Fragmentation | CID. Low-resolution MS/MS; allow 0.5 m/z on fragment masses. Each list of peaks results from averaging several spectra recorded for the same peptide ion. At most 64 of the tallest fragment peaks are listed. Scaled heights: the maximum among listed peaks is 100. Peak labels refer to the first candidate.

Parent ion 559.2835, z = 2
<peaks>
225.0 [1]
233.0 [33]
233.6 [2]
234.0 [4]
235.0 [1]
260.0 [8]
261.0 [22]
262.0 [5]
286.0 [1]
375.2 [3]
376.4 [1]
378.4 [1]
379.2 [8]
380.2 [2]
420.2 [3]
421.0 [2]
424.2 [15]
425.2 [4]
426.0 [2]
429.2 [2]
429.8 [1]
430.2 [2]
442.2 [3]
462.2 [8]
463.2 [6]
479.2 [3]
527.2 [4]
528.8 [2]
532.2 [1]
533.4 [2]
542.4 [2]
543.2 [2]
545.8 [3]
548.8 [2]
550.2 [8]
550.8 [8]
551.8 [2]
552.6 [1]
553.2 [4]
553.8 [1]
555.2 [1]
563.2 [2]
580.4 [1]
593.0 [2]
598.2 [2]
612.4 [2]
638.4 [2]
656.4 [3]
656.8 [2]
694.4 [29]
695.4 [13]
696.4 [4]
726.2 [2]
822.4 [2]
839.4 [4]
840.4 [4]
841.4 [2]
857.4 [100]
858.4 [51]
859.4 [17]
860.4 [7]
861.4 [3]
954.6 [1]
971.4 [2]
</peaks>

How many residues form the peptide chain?
Peptide length = 9 residues.

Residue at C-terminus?
It is lysine (K).

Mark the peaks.
y3 (375.2) | y4 (462.2) | y5 (563.2) | y6 (694.4) | y7 (857.4) | y7^2+ (429.2) | b2 (261.0) | b3 (424.2) | b5 (656.4) | b8 (971.4) | y7-18 (839.4) | a2 (233.0) | a4 (527.2) | precursor-18^2+ (550.2) | y3 isotope (376.4) | b3 isotope (425.2) | y6 isotope (695.4)

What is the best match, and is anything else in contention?
FLYMTSDLK (prob. 99%)